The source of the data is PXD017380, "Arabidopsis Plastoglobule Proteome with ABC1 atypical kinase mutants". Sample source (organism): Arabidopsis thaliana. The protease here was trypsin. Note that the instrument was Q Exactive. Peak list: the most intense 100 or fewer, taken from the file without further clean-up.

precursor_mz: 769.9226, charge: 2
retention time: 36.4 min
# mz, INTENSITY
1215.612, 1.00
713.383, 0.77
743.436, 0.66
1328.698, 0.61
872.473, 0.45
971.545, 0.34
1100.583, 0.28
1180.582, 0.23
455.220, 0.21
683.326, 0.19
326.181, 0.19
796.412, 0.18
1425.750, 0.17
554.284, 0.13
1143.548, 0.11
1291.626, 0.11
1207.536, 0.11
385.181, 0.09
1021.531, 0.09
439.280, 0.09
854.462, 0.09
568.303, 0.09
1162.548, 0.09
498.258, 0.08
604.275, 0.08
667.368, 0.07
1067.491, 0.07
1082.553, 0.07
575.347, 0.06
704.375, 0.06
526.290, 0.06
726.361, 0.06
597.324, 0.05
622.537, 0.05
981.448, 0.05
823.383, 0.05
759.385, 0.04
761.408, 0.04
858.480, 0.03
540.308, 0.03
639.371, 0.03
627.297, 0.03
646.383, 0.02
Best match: IPLDEVEPASEIVK
ID confidence: 99%
Runners-up: none close
Modifications: none | Elemental formula: C69H115N15O24 | Monoisotopic mass: 1537.8239 Da | Share of listed intensity explained: 78% | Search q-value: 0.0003 | Precursor neutral mass: 1537.831 Da | Order not shown by the fragments: S10-E11, I12-K14
Fragment ions: 498.258 = internal PASEI, 540.308 = a5, 554.284 = internal PLDEV, 568.303 = b5, 575.347 = y5, 597.324 = internal PASEIV, 639.371 = a6, 646.383 = y6, 667.368 = b6, 683.326 = internal PLDEVE, 704.375 = y13-H2O(2+), 713.383 = y13(2+), 743.436 = y7, 761.408 = precursor-NH3(2+), 796.412 = b7, 854.462 = y8-H2O, 872.473 = y8, 971.545 = y9, 1100.583 = y10, 1162.548 = b11-H2O, 1180.582 = b11, 1215.612 = y11, 1328.698 = y12, 1425.750 = y13